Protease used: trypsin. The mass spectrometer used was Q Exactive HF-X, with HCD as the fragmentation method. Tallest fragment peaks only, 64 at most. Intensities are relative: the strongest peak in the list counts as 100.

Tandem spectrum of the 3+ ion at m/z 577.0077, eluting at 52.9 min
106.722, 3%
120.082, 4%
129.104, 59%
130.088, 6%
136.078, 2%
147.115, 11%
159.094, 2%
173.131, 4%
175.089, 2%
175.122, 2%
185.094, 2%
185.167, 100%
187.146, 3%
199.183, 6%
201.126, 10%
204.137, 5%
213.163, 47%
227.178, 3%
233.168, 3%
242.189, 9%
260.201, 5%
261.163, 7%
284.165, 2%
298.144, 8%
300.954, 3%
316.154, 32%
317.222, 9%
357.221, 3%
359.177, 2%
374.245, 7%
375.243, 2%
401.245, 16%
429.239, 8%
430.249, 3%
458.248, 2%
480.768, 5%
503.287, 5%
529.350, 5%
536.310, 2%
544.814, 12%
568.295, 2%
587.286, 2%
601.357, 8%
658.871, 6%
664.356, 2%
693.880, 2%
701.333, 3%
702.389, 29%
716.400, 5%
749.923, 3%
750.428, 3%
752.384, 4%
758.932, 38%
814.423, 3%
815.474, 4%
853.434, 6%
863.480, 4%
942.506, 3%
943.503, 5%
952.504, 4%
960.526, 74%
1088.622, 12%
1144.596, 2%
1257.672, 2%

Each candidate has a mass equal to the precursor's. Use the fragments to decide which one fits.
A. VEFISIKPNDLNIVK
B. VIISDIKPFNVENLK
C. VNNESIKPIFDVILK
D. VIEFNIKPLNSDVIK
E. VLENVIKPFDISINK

B, i.e. VIISDIKPFNVENLK.

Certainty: firm, 99%
Fragment matches:
- 147.115: y1
- 260.201: y2
- 374.245: y3
- 503.287: y4
- 716.400: y6
- 863.480: y7
- 960.526: y8
- 480.768: y8++
- 1088.622: y9
- 544.814: y9++
- 601.357: y10++
- 658.871: y11++
- 702.389: y12++
- 758.932: y13++
- 815.474: y14++
- 213.163: b2
- 129.104: y1-H2O
- 130.088: y1-NH3
- 242.189: y2-H2O
- 357.221: y3-NH3
- 943.503: y8-NH3
- 693.880: y12-NH3++
- 749.923: y13-H2O++
- 185.167: a2
- 173.131: int IS-CO
- 199.183: int II-CO
- 201.126: int IS
- 227.178: int II
- 298.144: int ISD-H2O
- 316.154: int ISD
- 359.177: int PFN
- 429.239: int IISD
- 458.248: int PFNV
- 587.286: int PFNVE
- 701.333: int PFNVEN
- 120.082: Imm-F
- 750.428: y13-H2O++ M+1